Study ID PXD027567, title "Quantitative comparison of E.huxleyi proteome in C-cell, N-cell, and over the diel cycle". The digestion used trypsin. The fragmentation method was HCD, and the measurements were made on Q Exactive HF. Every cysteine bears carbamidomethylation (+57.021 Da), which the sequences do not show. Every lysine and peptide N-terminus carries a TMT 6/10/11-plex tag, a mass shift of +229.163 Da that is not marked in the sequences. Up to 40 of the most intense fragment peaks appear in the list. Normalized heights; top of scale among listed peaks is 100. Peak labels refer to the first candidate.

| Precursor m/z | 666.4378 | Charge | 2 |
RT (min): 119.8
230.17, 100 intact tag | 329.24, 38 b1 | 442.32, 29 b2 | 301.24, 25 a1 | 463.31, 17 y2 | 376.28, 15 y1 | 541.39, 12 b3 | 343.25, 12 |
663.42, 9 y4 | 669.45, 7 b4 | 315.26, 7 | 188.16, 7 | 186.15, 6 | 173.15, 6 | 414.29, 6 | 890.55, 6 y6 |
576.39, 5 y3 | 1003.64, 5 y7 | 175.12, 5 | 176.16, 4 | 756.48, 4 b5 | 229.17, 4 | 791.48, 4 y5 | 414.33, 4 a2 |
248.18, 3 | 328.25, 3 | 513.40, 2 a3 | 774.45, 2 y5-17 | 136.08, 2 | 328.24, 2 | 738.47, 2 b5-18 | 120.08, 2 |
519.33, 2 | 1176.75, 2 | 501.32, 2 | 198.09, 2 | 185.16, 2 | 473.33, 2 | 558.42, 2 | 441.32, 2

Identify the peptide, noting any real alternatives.
VLVQSISK (0.99)

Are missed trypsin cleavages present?
None present.

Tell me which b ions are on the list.
b1, b2, b3, b4 and b5.

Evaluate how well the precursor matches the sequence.
Calc. m/z 666.4368, error +1.5 ppm.

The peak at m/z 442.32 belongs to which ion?
That's b2 at m/z 442.32, in other words the first 2 residues (VL), charge 1+.